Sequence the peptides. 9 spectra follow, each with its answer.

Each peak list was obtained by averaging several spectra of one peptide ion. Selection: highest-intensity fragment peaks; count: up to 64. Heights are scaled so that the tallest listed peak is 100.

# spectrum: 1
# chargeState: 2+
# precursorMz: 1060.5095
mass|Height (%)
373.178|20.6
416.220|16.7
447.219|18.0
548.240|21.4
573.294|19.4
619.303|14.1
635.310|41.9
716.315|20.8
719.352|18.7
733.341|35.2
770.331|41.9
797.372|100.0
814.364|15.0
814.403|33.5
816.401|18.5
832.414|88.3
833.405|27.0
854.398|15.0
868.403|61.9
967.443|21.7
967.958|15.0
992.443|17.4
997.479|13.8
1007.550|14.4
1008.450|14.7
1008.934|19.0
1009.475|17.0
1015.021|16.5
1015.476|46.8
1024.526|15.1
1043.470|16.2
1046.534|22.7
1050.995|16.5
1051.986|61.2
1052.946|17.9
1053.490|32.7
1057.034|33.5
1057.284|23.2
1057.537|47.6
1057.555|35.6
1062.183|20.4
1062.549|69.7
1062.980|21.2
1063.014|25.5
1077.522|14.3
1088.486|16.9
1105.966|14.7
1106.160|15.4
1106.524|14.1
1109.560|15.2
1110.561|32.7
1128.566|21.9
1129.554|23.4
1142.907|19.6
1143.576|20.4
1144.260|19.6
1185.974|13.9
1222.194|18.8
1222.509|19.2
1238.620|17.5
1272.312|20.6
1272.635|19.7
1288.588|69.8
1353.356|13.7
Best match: SVLDGFNVC(cam)IFAYGQTGSGK
Assignment confidence: high
Other possibilities: -
Intensity explained: 39%
Labelled peaks: 619.303 = b6 | 716.315 = b7-NH3 | 733.341 = b7 | 797.372 = y8 | 814.403 = b8-H2O | 832.414 = b8 | 833.405 = b8 isotope | 868.403 = y9 | 967.443 = y18^2 | 967.958 = y18^2 isotope | 992.443 = b9 | 1015.476 = y10 | 1051.986 = precursor-NH3^2 | 1128.566 = y11 | 1129.554 = y11 isotope | 1288.588 = y12

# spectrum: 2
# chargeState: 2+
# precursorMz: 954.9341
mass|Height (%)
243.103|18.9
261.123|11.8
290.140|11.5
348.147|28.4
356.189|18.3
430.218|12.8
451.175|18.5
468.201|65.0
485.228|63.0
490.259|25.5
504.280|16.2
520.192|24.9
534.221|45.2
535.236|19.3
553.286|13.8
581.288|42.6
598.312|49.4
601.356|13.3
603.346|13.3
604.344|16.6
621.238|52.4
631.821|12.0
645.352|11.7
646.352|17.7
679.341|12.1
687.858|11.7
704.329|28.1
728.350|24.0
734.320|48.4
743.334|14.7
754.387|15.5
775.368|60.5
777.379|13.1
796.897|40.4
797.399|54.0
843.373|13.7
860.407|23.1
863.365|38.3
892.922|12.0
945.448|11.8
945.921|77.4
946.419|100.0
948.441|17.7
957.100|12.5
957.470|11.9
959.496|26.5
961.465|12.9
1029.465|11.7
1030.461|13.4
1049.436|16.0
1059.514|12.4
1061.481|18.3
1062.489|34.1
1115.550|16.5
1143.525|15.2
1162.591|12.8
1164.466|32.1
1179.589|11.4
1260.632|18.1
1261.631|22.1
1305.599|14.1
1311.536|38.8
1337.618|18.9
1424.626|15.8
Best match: QNLEIFDWELTDDDR
Assignment confidence: very high
Other possibilities: -
Intensity explained: 49%
Labelled peaks: 243.103 = b2 | 290.140 = y2 | 356.189 = b3 | 468.201 = b4-NH3 | 485.228 = b4 | 520.192 = y4 | 581.288 = b5-NH3 | 598.312 = b5 | 621.238 = y5 | 728.350 = b6-NH3 | 734.320 = y6 | 843.373 = b7-NH3 | 860.407 = b7 | 863.365 = y7 | 945.921 = precursor-H2O^2 | 946.419 = precursor-NH3^2 | 1029.465 = b8-NH3 | 1030.461 = b8-NH3 isotope | 1049.436 = y8 | 1164.466 = y9 | 1311.536 = y10 | 1424.626 = y11

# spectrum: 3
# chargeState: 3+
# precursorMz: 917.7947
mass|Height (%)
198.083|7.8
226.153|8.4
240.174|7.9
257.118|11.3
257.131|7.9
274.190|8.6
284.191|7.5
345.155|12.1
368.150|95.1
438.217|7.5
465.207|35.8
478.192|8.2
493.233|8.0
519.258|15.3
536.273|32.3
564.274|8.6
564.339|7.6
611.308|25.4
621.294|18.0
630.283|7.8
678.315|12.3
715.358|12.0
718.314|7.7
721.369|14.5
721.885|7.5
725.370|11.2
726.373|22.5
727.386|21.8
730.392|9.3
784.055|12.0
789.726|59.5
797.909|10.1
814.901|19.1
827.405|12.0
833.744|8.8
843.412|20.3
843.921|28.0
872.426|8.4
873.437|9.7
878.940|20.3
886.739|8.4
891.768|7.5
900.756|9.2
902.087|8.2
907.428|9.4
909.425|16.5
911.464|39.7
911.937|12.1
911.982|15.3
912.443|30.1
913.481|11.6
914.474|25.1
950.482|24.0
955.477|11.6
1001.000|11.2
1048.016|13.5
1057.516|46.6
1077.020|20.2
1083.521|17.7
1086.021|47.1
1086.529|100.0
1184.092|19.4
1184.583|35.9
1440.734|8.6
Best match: QQQPVGGGTAAAGSTPFLEEVSLHDVR
Assignment confidence: high
Other possibilities: -
Intensity explained: 58%
Labelled peaks: 257.118 = b2 | 274.190 = y2 | 368.150 = b3-NH3 | 465.207 = b4-NH3 | 564.274 = b5-NH3 | 621.294 = b6-NH3 | 678.315 = b7-NH3 | 715.358 = int PFLEEV | 726.373 = y6 | 789.726 = y24^3 | 814.901 = y14^2 | 843.412 = y15^2 | 843.921 = y15^2 isotope | 878.940 = y16^2 | 907.428 = b10-NH3 | 914.474 = y17^2 | 1057.516 = y21^2 | 1077.020 = y22-H2O^2 | 1083.521 = y9 | 1086.021 = y22^2 | 1086.529 = y22^2 isotope | 1184.092 = y24^2 | 1184.583 = y24^2 isotope | 1440.734 = y12

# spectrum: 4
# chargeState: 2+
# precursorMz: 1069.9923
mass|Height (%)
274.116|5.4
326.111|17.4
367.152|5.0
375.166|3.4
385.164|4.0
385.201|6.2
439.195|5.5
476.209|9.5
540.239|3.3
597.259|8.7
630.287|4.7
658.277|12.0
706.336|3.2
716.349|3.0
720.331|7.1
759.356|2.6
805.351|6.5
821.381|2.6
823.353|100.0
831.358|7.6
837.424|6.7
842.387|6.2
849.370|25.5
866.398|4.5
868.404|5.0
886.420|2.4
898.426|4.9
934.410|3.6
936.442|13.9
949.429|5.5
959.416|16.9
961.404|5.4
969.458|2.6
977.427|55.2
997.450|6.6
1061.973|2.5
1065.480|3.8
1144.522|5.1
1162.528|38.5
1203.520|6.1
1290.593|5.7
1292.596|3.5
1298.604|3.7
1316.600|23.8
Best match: TLC(cam)TPFEQPELPEGTLC(cam)F
Assignment confidence: very high
Other possibilities: -
Intensity explained: 83%
Labelled peaks: 274.116 = int LC(cam) | 326.111 = y2 | 375.166 = b3 | 385.164 = int PEGT | 439.195 = y3 | 476.209 = b4 | 540.239 = y4 | 597.259 = y5 | 658.277 = int PEGTLC(cam) | 720.331 = b6 | 805.351 = y7-H2O | 821.381 = a7 | 823.353 = y7 | 831.358 = b7-H2O | 849.370 = b7 | 936.442 = y8 | 949.429 = a8 | 959.416 = b8-H2O | 977.427 = b8 | 1065.480 = y9 | 1144.522 = y10-H2O | 1162.528 = y10 | 1203.520 = b10 | 1290.593 = y11 | 1298.604 = b11-H2O | 1316.600 = b11

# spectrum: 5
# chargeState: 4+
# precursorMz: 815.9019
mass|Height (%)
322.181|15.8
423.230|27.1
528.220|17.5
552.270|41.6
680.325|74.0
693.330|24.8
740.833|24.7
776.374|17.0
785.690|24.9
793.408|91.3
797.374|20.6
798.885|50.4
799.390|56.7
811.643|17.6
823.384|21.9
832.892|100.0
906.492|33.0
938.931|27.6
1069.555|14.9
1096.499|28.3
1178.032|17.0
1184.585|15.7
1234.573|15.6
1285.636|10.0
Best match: RPDPGSDHSIFVGDLAPDVTDYLLQETFR
Assignment confidence: high
Other possibilities: -
Intensity explained: 91%
Labelled peaks: 322.181 = y2 | 423.230 = y3 | 528.220 = int PDVTD | 552.270 = y4 | 680.325 = y5 | 740.833 = b14^2 | 785.690 = b22^3 | 793.408 = y6 | 797.374 = b15^2 | 798.885 = y13^2 | 799.390 = y13^2 isotope | 823.384 = b23^3 | 832.892 = b16^2 | 906.492 = y7 | 938.931 = b18^2 | 1069.555 = y8 | 1096.499 = b21^2 | 1178.032 = b22^2 | 1184.585 = y9 | 1234.573 = b23^2

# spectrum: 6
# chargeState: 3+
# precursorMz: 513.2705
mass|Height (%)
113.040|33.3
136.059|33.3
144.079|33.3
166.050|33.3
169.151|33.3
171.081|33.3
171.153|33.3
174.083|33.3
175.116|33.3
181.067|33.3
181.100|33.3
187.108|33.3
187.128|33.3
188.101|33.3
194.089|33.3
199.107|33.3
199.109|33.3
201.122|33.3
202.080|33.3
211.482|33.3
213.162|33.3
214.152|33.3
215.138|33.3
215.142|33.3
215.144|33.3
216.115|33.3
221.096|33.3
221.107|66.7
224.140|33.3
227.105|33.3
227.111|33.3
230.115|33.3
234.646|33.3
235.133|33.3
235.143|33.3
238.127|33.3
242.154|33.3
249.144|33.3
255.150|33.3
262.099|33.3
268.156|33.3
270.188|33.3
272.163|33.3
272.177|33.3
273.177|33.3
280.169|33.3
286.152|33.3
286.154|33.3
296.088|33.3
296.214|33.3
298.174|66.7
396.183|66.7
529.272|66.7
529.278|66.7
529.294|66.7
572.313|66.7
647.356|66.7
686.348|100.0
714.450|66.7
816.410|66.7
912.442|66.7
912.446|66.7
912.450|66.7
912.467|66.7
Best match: TNPTVIPENSVNPR
Assignment confidence: high
Other possibilities: -
Intensity explained: 16%
Labelled peaks: 175.116 = y1 | 188.101 = a2 | 255.150 = y2-NH3 | 272.177 = y2 | 396.183 = b4-H2O | 572.313 = y5 | 686.348 = y6 | 912.450 = y8

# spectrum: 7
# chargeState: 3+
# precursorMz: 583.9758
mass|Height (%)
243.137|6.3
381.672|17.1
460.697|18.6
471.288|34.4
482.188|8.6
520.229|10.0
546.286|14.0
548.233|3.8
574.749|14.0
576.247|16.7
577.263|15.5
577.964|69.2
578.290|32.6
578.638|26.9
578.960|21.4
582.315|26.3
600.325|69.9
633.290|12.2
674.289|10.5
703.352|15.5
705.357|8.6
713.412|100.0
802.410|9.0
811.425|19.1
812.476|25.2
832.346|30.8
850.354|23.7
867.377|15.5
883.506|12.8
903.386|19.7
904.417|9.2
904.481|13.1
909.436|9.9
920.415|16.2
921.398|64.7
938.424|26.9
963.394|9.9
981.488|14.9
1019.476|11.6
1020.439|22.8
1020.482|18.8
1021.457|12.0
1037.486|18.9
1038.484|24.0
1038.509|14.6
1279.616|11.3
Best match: QSQLHADSAVIEPINK
Assignment confidence: high
Other possibilities: -
Intensity explained: 66%
Labelled peaks: 381.672 = b7-H2O^2 | 471.288 = y4 | 577.263 = b5-NH3 | 577.964 = precursor-H2O^3 | 578.290 = precursor-NH3^3 | 582.315 = y5-H2O | 600.325 = y5 | 713.412 = y6 | 802.410 = b15^2 | 811.425 = y15^2 | 812.476 = y7 | 850.354 = b8-NH3 | 867.377 = b8 | 883.506 = y8 | 920.415 = b9-H2O | 921.398 = b9-NH3 | 938.424 = b9 | 1019.476 = b10-H2O | 1020.482 = b10-NH3 | 1037.486 = b10 | 1038.484 = b10 isotope | 1279.616 = b12

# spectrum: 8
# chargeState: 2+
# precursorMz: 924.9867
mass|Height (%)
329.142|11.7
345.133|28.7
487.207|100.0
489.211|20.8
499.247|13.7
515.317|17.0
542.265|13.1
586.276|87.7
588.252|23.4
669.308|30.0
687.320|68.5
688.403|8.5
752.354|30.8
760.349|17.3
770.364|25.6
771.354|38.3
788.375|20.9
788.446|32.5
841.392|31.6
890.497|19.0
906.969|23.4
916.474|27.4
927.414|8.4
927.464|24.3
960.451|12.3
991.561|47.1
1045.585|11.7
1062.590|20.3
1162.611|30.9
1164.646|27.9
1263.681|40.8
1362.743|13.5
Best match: SDAAAAVTTATTTATAVVAR
Assignment confidence: high
Other possibilities: -
Intensity explained: 62%
Labelled peaks: 329.142 = int DAAA | 345.133 = b4 | 487.207 = b6 | 515.317 = y5 | 586.276 = b7 | 669.308 = b8-H2O | 687.320 = b8 | 770.364 = b9-H2O | 788.375 = b9 | 788.446 = y8 | 841.392 = b10-H2O | 916.474 = precursor-NH3^2 | 960.451 = b11 | 1162.611 = y12 | 1263.681 = y13 | 1362.743 = y14

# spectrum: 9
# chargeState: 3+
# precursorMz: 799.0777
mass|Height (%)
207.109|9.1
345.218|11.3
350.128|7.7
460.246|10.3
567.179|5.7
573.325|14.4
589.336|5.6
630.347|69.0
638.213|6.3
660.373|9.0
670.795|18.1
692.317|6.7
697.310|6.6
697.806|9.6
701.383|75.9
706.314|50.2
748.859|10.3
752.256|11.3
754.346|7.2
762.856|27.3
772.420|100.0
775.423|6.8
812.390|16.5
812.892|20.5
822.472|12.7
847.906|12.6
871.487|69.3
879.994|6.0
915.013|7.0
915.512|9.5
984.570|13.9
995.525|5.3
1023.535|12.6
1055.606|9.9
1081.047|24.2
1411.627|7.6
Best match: SFDGC(cam)ANPHLGLAAIVAAGIDGLR
Assignment confidence: very high
Other possibilities: -
Intensity explained: 94%
Labelled peaks: 207.109 = a2 | 345.218 = y3 | 350.128 = b3 | 460.246 = y4 | 567.179 = b5 | 573.325 = y5 | 589.336 = int PHLGLA | 630.347 = y6 | 638.213 = b6 | 670.795 = b13^2 | 697.310 = b14-H2O^2 | 697.806 = b14-NH3^2 | 701.383 = y7 | 706.314 = b14^2 | 752.256 = b7 | 754.346 = b15-NH3^2 | 762.856 = b15^2 | 772.420 = y8 | 812.390 = b16^2 | 812.892 = b16^2 isotope | 822.472 = y17^2 | 847.906 = b17^2 | 871.487 = y9 | 915.013 = y19^2 | 915.512 = y19^2 isotope | 984.570 = y10 | 1023.535 = y21^2 | 1055.606 = y11 | 1081.047 = y22^2 | 1411.627 = b14

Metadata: The specimen is from Zea mays. Which fragmentation method? CID.